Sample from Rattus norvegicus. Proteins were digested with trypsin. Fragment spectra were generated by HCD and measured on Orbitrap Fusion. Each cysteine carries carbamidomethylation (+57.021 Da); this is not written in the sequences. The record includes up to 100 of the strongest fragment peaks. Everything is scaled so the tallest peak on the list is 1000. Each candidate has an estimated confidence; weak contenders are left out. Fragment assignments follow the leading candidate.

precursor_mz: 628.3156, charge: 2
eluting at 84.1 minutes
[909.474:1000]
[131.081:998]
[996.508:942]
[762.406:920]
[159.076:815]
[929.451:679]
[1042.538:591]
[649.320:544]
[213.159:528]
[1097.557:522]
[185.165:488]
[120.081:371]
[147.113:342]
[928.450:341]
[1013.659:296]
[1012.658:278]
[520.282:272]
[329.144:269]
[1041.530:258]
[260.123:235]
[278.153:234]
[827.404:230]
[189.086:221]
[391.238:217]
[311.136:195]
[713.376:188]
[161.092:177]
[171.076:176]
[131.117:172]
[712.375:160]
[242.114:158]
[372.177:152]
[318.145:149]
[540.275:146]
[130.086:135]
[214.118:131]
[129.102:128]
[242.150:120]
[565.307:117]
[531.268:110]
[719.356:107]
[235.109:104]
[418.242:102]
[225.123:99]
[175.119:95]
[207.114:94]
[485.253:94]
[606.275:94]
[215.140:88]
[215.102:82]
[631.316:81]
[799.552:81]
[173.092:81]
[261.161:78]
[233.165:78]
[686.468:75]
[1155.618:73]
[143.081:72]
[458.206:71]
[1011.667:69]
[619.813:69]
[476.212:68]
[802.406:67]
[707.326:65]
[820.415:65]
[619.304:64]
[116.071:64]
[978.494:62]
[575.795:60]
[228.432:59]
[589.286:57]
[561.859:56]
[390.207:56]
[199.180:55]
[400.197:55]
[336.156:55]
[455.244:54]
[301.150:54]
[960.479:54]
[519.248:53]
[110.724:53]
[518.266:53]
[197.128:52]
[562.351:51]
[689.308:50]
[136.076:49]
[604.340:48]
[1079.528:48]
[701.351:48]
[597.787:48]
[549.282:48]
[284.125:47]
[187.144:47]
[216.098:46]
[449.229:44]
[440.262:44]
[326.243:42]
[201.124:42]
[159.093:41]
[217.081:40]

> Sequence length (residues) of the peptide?
11 residues in total.

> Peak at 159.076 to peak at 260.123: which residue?
The gap amounts to 101.047; the matching residue is threonine (T) at residue mass 101.048.

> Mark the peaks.
909.474 [y7+] | 131.081 [a2+] | 996.508 [y8+] | 762.406 [y6+] | 159.076 [b2+] | 649.320 [y5+] | 1097.557 [y9+] | 120.081 [imm F] | 147.113 [y1+] | 520.282 [y4+] | 329.144 [b4-H2O+] | 260.123 [b3+] | 278.153 [y2+] | 189.086 [TS internal] | 391.238 [y3+] | 161.092 [TS-CO internal] | 171.076 [TS-H2O internal] | 242.114 [b3-H2O+] | 372.177 [LEE internal] | 318.145 [TSF-H2O internal] | 540.275 [y9-H2O++] | 130.086 [y1-NH3+] | 129.102 [y1-H2O+] | 235.109 [SF internal] | 207.114 [SF-CO internal] | 631.316 [y5-H2O+] | 173.092 [AT internal] | 261.161 [FL internal] | 233.165 [FL-CO internal] | 476.212 [b5-H2O+] | 619.304 [parent-H2O++] | 575.795 [y10-H2O++] | 336.156 [TSF internal] | 455.244 [y7++] | 960.479 [b9-H2O+] | 519.248 [FLEE internal] | 549.282 [y9++]

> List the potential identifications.
SATSFLEELMK
ID confidence: almost certain